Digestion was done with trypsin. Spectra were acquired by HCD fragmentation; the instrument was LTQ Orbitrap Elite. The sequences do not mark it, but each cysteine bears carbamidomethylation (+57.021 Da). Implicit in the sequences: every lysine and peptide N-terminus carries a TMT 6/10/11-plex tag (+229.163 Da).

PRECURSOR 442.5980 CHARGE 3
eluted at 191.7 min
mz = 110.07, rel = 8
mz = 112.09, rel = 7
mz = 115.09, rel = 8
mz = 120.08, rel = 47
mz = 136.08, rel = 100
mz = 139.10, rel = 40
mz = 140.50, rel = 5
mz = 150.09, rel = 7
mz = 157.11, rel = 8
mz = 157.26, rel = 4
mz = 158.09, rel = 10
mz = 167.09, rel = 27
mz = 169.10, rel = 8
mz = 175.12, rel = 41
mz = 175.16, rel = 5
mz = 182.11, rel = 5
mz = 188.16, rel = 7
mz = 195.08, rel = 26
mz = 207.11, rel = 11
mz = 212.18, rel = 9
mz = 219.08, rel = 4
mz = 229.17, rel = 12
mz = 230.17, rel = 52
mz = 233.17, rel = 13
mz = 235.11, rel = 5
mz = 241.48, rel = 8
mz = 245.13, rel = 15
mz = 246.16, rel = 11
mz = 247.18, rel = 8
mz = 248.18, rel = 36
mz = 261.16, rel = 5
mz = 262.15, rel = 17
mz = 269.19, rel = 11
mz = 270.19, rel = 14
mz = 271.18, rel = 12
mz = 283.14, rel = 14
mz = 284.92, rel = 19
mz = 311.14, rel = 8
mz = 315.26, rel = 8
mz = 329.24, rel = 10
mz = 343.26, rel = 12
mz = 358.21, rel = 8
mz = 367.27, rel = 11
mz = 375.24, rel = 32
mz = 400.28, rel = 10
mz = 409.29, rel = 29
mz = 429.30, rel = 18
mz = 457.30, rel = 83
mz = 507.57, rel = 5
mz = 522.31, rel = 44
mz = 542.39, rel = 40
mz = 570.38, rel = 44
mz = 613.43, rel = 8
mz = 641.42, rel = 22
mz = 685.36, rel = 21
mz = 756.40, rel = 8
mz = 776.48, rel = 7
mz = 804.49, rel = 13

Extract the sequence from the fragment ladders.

Precursor at m/z 442.5980 and 3+, hence neutral mass 1324.772 Da.

The y series goes from the C-terminus, and its starting value is water plus a proton (19.018):
y1 175.12: +156.10 = R
y2 262.15: +87.03 = S
y3 375.24: +113.09 = L/I
y4 522.31: +147.07 = F
y5 685.36: +163.05 = Y
y6 756.40: +71.04 = A
Subtracting the last y ion from MH+: 569.38 = an unresolved gap

The b-ion series, read from the N-terminus, with a start of 1.007 (one proton):
b1 343.26: +342.25 = L/I with the terminal +229.16
b2 400.28: +57.02 = G
b3 457.30: +57.02 = G
b4 570.38: +113.08 = L/I
b5 641.42: +71.04 = A
b6 804.49: +163.07 = Y

The matched peptide reads LGGIAYFLSR and has a calculated mass of 1324.771 Da. The mass differences alone cannot distinguish L from I.

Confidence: 99%
Labelled peaks: 175.12 = y1 +R; 262.15 = y2 +S; 375.24 = y3 +L; 522.31 = y4 +F; 685.36 = y5 +Y; 756.40 = y6 +A; 343.26 = b1 +L; 400.28 = b2 +G; 457.30 = b3 +G; 570.38 = b4 +I; 641.42 = b5 +A; 804.49 = b6 +Y; 157.11 = y1-H2O; 158.09 = y1-NH3; 245.13 = y2-NH3; 358.21 = y3-NH3; 315.26 = a1; 429.30 = a3; 542.39 = a4; 776.48 = a6; 207.11 = int. AY-CO; 233.17 = int. FL-CO; 235.11 = int. AY; 261.16 = int. FL; 283.14 = int. YF-CO; 311.14 = int. YF; 112.09 = Imm-R-NH3; 120.08 = Imm-F; 136.08 = Imm-Y; 230.17 = intact tag